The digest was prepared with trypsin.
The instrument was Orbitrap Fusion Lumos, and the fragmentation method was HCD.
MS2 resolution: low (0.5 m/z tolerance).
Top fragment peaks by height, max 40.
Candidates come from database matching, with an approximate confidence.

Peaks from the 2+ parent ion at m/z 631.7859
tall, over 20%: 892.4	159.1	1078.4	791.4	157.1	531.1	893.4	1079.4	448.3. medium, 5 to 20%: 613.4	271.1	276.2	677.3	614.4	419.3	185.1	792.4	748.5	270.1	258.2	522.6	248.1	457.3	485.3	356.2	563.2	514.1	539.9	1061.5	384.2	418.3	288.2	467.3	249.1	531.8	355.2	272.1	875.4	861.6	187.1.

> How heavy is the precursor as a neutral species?
M = (m/z − 1.00728) × 2 = 1261.557 Da.

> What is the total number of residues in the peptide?
The peptide has 11 residues.

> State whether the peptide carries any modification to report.
No modification to report.

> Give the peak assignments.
{"a2+": 157.1, "immonium W": 159.1, "b2+": 185.1, "y2-H2O+": 258.2, "y2+": 276.2, "y4+": 448.3, "y9++": 539.9, "y5+": 563.2, "y6+": 677.3, "y7+": 791.4, "y7+ iso1": 792.4, "y8-NH3+": 875.4, "y8+": 892.4, "y8+ iso1": 893.4, "y9-NH3+": 1061.5, "y9+": 1078.4, "y9+ iso1": 1079.4}

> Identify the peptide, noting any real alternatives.
* ALWTNNDGDEK: 99%

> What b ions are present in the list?
b2.